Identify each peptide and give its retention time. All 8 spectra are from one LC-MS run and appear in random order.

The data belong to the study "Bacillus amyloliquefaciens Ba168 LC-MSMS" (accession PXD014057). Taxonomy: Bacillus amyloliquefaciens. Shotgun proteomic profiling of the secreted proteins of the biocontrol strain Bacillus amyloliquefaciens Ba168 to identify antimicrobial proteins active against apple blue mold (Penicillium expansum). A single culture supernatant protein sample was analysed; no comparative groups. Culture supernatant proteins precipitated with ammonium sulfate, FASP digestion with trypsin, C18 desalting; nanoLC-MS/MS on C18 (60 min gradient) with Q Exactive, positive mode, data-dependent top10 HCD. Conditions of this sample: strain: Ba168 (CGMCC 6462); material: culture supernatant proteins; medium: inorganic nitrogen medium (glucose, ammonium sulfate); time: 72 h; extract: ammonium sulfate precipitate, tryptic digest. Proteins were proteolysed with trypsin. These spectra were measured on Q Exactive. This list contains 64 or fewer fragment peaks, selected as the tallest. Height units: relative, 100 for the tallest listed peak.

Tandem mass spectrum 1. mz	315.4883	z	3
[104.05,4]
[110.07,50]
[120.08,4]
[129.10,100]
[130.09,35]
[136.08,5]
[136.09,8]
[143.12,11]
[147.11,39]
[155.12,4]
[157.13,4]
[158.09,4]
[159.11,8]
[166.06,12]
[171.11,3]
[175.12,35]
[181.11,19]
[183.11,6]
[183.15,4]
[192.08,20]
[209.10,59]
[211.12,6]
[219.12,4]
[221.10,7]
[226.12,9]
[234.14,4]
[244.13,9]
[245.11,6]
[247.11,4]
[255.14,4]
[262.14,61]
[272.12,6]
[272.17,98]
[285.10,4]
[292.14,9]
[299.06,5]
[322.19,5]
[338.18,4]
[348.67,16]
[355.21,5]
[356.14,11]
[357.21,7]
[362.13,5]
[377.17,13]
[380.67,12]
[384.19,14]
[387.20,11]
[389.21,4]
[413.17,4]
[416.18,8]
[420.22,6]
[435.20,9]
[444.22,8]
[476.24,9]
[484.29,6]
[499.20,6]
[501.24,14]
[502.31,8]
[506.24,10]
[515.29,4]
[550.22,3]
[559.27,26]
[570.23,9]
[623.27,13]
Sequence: LAHM[+15.9949]VDDK [99%]
Peaks accounted for: y1-H2O 129.10, y2 262.14, Imm-H 110.07, y1 147.11, y1-NH3 130.09, y5-CH4SO 559.27, y6-CH4SO^2 348.67, y7-CH4SO^2 384.19, y5 623.27, y3 377.17, y6^2 380.67, AHM[+15.9949] internal 356.14, y2-H2O 244.13, y4 476.24, y7^2 416.18, HM[+15.9949]VD internal 499.20, y2-NH3 245.11, b3 322.19, a2 157.13, Imm-M 104.05
Eluted at 13.2 min

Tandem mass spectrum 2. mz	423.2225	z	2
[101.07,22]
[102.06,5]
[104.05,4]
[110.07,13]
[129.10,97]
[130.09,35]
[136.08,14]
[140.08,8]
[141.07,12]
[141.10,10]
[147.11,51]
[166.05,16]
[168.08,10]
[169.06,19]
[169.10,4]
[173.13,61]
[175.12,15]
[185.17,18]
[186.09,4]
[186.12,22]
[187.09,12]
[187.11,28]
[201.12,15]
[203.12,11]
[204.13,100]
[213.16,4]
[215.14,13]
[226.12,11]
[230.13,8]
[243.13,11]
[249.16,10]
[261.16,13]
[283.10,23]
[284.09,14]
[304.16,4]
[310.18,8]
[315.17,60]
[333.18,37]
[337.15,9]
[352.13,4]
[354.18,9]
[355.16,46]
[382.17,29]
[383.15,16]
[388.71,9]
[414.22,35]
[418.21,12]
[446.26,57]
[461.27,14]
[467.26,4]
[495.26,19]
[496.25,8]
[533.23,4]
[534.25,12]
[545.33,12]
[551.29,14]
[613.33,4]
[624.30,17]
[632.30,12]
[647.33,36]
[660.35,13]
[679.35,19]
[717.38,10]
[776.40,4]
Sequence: QGDVLEGK [99%]
Peaks accounted for: y2 204.13, y1-H2O 129.10, y3-H2O 315.17, y4 446.26, y1 147.11, y3 333.18, parent-H2O^2 414.22, y1-NH3 130.09, b4-H2O 382.17, y2-NH3 187.11, b3-H2O 283.10, y2-H2O 186.12, a1 101.07, b2-NH3 169.06, b5-H2O 495.26, VL-CO internal 185.17, b6-H2O 624.30, b4-NH3 383.15, b3-NH3 284.09, y6 660.35, LE-CO internal 215.14, y5 545.33, LE internal 243.13, b2-H2O 168.08, y7 717.38, Imm-E 102.06, VL internal 213.16, b2 186.09
Eluted at 19.6 min

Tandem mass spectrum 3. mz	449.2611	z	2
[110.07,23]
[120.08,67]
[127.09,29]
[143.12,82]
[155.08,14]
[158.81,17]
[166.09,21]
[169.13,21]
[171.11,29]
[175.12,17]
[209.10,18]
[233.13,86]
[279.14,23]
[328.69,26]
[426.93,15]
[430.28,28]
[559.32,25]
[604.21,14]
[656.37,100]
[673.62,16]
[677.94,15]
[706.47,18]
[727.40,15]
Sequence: GLAPEIAAR [99%]
Peaks accounted for: y6 656.37, a2 143.12, b2 171.11, y4 430.28, y6^2 328.69, y5 559.32, y1 175.12
Eluted at 35.7 min

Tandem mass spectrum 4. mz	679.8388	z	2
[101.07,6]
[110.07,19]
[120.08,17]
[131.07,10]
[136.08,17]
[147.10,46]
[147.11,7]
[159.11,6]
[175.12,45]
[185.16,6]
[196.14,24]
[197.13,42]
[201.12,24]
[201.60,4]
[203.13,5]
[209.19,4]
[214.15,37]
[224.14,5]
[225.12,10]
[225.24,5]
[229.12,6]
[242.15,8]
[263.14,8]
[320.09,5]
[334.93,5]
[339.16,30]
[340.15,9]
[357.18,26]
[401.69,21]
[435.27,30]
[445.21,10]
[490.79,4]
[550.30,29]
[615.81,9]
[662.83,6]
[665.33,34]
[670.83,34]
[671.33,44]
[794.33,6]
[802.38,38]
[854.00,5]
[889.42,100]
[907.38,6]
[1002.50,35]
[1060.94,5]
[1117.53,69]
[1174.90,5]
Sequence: QLDISHDDFIR [99%]
Peaks accounted for: y7 889.42, y9 1117.53, y1 175.12, parent-NH3^2 671.33, y6 802.38, a2 214.15, y8 1002.50, y5 665.33, parent-H2O^2 670.83, b3-H2O 339.16, y3 435.27, y4 550.30, b3 357.18, IS internal 201.12, y6^2 401.69, Imm-H 110.07, Imm-F 120.08, y7^2 445.21, b2-NH3 225.12, b3-NH3 340.15, y10^2 615.81, b2 242.15, b8-NH3 907.38, a1 101.07, LD internal 229.12, b2-H2O 224.14
Eluted at 51.3 min

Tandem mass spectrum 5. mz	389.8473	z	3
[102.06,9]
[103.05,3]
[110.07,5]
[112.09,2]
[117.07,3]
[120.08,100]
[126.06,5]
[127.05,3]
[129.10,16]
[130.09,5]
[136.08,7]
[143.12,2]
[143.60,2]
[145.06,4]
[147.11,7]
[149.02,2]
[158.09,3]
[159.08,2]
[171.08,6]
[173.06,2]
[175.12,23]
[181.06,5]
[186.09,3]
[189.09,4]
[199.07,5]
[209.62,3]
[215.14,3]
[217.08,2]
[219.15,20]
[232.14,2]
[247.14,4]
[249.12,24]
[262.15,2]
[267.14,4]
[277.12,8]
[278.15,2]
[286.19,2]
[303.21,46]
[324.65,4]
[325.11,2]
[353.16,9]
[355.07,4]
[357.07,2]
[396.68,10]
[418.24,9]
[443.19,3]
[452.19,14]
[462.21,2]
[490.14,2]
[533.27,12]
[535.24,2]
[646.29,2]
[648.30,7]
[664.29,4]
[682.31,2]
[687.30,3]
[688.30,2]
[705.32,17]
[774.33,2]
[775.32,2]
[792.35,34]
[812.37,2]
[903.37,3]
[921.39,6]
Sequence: VFESGDDDKR [99%]
Peaks accounted for: Imm-F 120.08, y2 303.21, y7 792.35, FE-CO internal 249.12, y1 175.12, a2 219.15, y6 705.32, y8-H2O^2 452.19, y4 533.27, y7^2 396.68, y6^2 353.16, y3 418.24, Imm-E 102.06, FE internal 277.12, y5 648.30, y8 921.39, ES-H2O internal 199.07, y4^2 267.14, SG internal 145.06, y5^2 324.65, ES-CO internal 189.09, b2 247.14, y3^2 209.62, y8-H2O 903.37, y1-NH3 158.09, SG-CO internal 117.07, y6-H2O 687.30, SG-H2O internal 127.05, GD internal 173.06, y2-NH3 286.19, y7-NH3 775.32, ES internal 217.08, Imm-R-NH3 112.09, y7-H2O 774.33, y2-NH3^2 143.60, y6-NH3 688.30
Eluted at 15.4 min

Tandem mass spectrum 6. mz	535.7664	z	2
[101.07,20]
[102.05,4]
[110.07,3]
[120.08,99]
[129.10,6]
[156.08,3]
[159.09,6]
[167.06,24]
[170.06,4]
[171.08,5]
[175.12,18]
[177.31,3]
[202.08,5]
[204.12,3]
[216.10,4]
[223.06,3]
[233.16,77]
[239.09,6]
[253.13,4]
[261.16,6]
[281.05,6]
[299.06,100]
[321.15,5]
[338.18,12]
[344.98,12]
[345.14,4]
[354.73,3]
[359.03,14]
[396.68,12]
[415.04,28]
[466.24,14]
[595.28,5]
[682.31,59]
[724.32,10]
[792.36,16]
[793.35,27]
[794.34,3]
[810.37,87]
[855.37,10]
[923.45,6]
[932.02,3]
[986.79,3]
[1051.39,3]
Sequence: FIQSEQYR [99%]
Peaks accounted for: Imm-F 120.08, y6 810.37, a2 233.16, y5 682.31, y6-NH3 793.35, Imm-Q 101.07, y1 175.12, y6-H2O 792.36, y3 466.24, y2 338.18, y6-H2O^2 396.68, y7 923.45, b2 261.16, y4 595.28, y2-NH3 321.15, Imm-E 102.05, QSE internal 345.14, QS internal 216.10
Eluted at 27.6 min

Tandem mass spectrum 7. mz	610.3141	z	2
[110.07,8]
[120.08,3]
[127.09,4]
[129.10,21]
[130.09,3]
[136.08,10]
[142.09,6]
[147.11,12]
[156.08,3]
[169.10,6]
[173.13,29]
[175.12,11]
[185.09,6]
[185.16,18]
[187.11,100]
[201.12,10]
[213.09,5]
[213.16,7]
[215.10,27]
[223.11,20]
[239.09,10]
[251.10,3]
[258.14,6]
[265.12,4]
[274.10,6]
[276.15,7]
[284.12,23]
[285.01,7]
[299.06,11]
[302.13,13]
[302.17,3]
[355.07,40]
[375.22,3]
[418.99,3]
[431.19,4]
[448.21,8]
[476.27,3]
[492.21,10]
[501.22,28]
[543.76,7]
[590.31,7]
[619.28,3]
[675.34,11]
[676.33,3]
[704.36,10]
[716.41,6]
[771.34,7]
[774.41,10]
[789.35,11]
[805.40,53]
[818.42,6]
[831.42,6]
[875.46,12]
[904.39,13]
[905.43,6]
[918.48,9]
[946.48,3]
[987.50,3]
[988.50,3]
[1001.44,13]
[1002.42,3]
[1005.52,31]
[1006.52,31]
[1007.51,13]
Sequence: DVSITNNTVEK [99%]
Peaks accounted for: a2 187.11, y7 805.40, y9 iso1 1006.52, y9 1005.52, SI-CO internal 173.13, b2 215.10, b3-H2O 284.12, y1-H2O 129.10, b3 302.13, y1 147.11, y6 704.36, SI internal 201.12, y8 918.48, y2 276.15, y5 590.31, y2-H2O 258.14, TNNT internal 431.19, y9-H2O iso1 988.50, y1-NH3 130.09, y4 476.27, y9-H2O 987.50, SIT internal 302.17, y3 375.22
Eluted at 29.2 min

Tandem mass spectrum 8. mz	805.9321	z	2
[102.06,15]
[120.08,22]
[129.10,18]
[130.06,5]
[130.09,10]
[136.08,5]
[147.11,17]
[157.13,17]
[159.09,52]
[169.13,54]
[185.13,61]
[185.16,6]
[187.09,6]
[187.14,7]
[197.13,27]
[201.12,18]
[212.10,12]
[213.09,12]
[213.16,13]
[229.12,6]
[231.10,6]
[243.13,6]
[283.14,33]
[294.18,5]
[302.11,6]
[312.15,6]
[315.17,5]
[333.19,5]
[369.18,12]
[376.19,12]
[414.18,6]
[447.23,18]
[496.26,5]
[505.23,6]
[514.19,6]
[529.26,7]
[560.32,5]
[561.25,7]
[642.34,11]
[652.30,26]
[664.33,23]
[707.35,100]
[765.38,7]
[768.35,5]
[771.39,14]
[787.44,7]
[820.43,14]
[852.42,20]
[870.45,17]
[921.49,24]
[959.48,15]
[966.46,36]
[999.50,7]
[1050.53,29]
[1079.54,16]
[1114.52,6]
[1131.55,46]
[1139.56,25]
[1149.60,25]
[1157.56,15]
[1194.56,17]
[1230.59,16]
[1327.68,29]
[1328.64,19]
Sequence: LAVPVGDGDNLLNWK [99%]
Peaks accounted for: b2 185.13, Imm-W 159.09, y10 1131.55, y12 1327.68, y12^2 664.33, y3 447.23, y1-H2O 129.10, a2 157.13, y1 147.11, y11 1230.59, y8 959.48, PVGD internal 369.18, y1-NH3 130.09, y6 787.44, y10-NH3 1114.52, y2 333.19, y4 560.32
Eluted at 55.2 min